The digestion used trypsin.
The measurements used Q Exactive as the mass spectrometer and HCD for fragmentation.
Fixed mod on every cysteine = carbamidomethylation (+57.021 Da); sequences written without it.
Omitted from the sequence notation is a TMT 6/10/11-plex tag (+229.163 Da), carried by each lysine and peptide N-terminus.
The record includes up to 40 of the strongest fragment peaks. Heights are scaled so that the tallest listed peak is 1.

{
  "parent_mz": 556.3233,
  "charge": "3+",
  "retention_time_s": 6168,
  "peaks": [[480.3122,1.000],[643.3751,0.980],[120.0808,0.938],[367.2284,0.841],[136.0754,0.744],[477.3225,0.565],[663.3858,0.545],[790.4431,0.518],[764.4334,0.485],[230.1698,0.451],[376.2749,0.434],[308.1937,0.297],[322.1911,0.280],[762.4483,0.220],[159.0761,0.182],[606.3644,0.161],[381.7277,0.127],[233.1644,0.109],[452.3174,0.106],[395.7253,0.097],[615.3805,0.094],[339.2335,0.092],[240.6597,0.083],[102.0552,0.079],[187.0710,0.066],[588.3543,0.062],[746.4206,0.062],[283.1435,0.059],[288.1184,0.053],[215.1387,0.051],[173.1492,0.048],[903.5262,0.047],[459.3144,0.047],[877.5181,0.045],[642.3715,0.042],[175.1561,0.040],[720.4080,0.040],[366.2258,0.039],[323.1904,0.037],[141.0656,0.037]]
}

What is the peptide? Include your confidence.
1. HIYFITGETK, confident, 99%

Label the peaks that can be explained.
y1 +K (376.27), y2 +T (477.32), y3 +E (606.36), y4 +G (663.39), y5 +T (764.43), y6 +I (877.52), b1 +H (367.23), b2 +I (480.31), b2++ (240.66), b3 +Y (643.38), b3++ (322.19), b4 +F (790.44), b4++ (395.73), b5 +I (903.53), y2-H2O (459.31), y3-H2O (588.35), y4-H2O++ (323.19), y5-H2O (746.42), a1 (339.23), a2 (452.32), a3 (615.38), a4 (762.45), int(TG-H2O) (141.07), int(TG) (159.08), int(GE) (187.07), int(IT) (215.14), int(TGE) (288.12), immonium E (102.06), immonium F (120.08), immonium Y (136.08), cleaved tag (230.17)

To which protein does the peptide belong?
Heat shock protein HSP 90-alpha (Hsp90aa1, P07901), residues 491 to 500.

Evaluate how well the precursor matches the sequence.
The expected m/z is 556.3238, making the error -0.9 ppm.

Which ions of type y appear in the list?
y1, y2, y3, y4, y5 and y6.